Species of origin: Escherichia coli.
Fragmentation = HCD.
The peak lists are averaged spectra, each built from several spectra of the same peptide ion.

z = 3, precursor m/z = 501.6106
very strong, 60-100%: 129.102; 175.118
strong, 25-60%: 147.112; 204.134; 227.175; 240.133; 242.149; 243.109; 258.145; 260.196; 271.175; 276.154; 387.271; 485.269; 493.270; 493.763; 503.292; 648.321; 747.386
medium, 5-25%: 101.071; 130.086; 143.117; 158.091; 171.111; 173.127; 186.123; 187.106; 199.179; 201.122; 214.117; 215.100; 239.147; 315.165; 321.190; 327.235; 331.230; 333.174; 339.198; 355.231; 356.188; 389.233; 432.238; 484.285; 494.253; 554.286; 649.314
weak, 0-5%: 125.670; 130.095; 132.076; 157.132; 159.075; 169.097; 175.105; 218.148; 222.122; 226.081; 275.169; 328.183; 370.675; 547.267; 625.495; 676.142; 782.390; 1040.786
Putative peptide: ETIRQKVTDVEGK, 99%
Mods: none
Formula: C63H111N19O23
Share of listed intensity explained: 35%
Bonds covered: 7 of 12
Source protein: Elongation factor G (fusA, P0A6M8)
Position in protein: 492-504
Species: Escherichia coli
Peak identities:
  129.102 y1-H2O
  147.112 y1
  204.134 y2
  493.763 y9-NH3 2+
  648.321 y6
  493.270 y9-H2O 2+
  747.386 y7
  186.123 y2-H2O
  130.086 y1-NH3
  187.106 y2-NH3
  432.238 y4
  333.174 y3
  649.314 y6 13C
  158.091 y3-H2O 2+
  101.071 Q immonium
  315.165 y3-H2O
  547.267 y5